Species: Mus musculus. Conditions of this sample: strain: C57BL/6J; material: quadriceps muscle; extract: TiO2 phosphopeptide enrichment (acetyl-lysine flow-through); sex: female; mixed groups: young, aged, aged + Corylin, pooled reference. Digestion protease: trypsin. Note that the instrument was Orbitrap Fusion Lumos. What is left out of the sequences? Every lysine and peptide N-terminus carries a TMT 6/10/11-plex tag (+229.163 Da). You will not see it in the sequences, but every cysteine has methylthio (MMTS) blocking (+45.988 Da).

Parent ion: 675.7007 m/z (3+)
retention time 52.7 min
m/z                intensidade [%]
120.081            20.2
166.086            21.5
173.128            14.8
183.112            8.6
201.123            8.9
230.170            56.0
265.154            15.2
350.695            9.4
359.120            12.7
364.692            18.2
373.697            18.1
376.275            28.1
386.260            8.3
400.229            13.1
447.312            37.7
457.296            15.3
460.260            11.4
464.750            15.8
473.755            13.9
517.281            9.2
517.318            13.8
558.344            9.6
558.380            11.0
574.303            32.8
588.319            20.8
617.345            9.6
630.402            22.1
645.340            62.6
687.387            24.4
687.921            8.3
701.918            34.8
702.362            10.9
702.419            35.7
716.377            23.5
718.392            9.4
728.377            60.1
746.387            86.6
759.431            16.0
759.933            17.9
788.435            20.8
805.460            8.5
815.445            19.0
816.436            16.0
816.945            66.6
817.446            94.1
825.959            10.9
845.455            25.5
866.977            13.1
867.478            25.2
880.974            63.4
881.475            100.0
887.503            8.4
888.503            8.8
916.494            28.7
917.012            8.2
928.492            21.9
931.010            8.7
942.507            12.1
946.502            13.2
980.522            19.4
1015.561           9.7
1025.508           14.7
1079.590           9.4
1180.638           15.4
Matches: {"TEGGATVTVKDDQVF": "near certain, 99%"}
Modifications: only the fixed ones; Precursor error: -1.4 ppm; Explained intensity: 70%; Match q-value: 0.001; Species: Mus musculus; Cleavage: one end was not made by the enzyme; Order not shown by the fragments: T1-E2
Ions assigned: y1 166.086, y2 265.154, y6 980.522, y7 1079.590, y8 1180.638, b2 460.260, b3 517.281, b4 574.303, b5 645.340, b6 746.387, b7 845.455, b8 946.502, b10^2+ 701.918, b11^2+ 759.431, b12^2+ 816.945, b13^2+ 880.974, b6-18 728.377, b8-18 928.492, a5 617.345, a6 718.392, int(TV-28) 173.128, int(TV-18) 183.112, int(TV) 201.123, int(DDQ) 359.120, int(TVK) 558.380, int(KDD) 588.319, int(VKDD) 687.387, int(KDDQ) 716.377, immonium F 120.081, intact tag 230.170, b10^2+ M+1 702.419, b11^2+ M+1 759.933, b12^2+ M+1 817.446, b13^2+ M+1 881.475